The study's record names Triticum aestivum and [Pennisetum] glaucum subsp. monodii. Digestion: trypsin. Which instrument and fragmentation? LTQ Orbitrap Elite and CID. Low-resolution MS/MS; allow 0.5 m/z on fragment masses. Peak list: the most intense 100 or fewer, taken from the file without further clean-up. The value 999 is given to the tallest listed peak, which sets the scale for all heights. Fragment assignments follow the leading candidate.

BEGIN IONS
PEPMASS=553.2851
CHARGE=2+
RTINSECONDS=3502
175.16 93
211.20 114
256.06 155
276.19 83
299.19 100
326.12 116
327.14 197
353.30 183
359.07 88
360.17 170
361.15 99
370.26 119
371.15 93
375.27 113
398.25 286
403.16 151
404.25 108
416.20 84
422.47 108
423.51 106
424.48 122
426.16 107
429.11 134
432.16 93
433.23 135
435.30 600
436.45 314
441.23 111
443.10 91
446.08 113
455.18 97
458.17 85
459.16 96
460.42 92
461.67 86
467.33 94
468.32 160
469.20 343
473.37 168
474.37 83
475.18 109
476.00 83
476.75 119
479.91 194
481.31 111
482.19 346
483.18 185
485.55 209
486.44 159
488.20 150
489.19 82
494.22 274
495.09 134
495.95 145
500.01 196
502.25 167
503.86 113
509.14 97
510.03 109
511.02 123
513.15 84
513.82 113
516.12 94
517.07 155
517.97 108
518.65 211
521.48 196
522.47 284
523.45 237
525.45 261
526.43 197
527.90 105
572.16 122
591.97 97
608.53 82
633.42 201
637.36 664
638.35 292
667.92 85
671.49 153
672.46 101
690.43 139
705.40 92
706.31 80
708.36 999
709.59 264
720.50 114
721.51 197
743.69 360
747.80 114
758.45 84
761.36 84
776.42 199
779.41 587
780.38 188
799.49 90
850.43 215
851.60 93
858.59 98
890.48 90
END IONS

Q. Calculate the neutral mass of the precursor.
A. Evaluating 2 × (m/z − 1.00728) gives 1104.556 Da.

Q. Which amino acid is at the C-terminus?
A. Arginine, i.e. R.

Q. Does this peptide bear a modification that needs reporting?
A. No, none.

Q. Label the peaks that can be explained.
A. 708.36 (y6); 637.36 (y5); 435.30 (y3); 779.41 (y7); 482.19 (y9 2+); 469.20 (b6); 638.35 (y5 13C); 398.25 (b5); 850.43 (y8); 327.14 (b4); 780.38 (y7 13C); 299.19 (a4); 851.60 (y8 13C); 175.16 (y1)

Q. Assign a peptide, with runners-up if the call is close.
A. AALAAASDPYR (confident, 99%)

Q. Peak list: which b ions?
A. b4, b5 and b6.

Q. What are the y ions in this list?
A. y1, y3, y5, y6, y7, y8 and y9.